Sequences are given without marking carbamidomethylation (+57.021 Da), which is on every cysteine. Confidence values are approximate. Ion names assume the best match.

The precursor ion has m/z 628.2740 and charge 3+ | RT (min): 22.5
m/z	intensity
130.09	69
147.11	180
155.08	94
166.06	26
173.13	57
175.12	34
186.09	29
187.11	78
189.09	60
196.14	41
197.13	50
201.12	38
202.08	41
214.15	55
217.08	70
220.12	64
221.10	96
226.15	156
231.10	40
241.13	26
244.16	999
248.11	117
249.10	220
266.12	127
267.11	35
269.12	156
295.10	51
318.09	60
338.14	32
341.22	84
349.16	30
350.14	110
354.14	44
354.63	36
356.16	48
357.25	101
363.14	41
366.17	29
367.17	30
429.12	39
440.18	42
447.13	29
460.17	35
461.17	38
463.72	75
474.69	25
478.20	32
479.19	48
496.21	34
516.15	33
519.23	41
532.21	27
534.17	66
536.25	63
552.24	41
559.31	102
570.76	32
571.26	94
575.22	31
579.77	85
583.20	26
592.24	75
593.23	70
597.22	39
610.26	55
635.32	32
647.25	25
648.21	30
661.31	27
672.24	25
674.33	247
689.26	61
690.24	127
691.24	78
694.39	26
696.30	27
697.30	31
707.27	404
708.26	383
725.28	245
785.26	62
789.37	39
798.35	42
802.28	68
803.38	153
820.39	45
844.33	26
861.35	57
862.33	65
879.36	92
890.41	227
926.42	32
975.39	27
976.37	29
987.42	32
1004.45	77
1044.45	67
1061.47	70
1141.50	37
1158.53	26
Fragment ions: 147.11 -> y(1) | 244.16 -> y(2) | 357.25 -> y(3) | 559.31 -> y(5) | 674.33 -> y(6) | 803.38 -> y(7) | 890.41 -> y(8) | 1004.45 -> y(9) | 1061.47 -> y(10) | 1158.53 -> y(11) | 579.77 -> y(11)^2 | 266.12 -> b(2) | 367.17 -> b(3) | 496.21 -> b(4) | 610.26 -> b(5) | 725.28 -> b(6) | 363.14 -> b(6)^2 | 879.36 -> b(8) | 440.18 -> b(8)^2 | 130.09 -> y(1)-NH3 | 226.15 -> y(2)-H2O | 987.42 -> y(9)-NH3 | 1044.45 -> y(10)-NH3 | 1141.50 -> y(11)-NH3 | 570.76 -> y(11)-H2O^2 | 571.26 -> y(11)-NH3^2 | 248.11 -> b(2)-H2O | 249.10 -> b(2)-NH3 | 349.16 -> b(3)-H2O | 350.14 -> b(3)-NH3 | 478.20 -> b(4)-H2O | 479.19 -> b(4)-NH3 | 592.24 -> b(5)-H2O | 593.23 -> b(5)-NH3 | 707.27 -> b(6)-H2O | 708.26 -> b(6)-NH3 | 354.14 -> b(6)-H2O^2 | 354.63 -> b(6)-NH3^2 | 861.35 -> b(8)-H2O | 862.33 -> b(8)-NH3 | 975.39 -> b(9)-H2O | 976.37 -> b(9)-NH3 | 155.08 -> int PG | 189.09 -> int SE-CO | 202.08 -> int NS | 217.08 -> int SE | 231.10 -> int TE | 269.12 -> int PGN | 318.09 -> int DSD | 356.16 -> int PGNS | 447.13 -> int EDSD | 460.17 -> int TEND
Assignment: QHTENDPGNSEDSDIPK
P(correct): 0.99
Modified residues: none | Precursor mass error: +1.3 ppm | Share of listed intensity explained: 73% | Protein match: Thioredoxin-like 1 (TXNL1, A0A671V7N9) | Protein positions: 105-121 | Protein's organism: Sparus aurata | Order not shown by the fragments: Q1-H2, S13-D14

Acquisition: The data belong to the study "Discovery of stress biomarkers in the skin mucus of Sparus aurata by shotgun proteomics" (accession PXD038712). The analysed material came from Sparus aurata. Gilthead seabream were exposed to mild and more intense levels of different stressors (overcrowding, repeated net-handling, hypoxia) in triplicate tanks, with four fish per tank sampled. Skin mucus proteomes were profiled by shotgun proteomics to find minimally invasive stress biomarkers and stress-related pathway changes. Conditions of this sample: material: skin mucus; treatment: hypoxia. The proteins underwent trypsin digestion. The mass spectrometer was Q Exactive.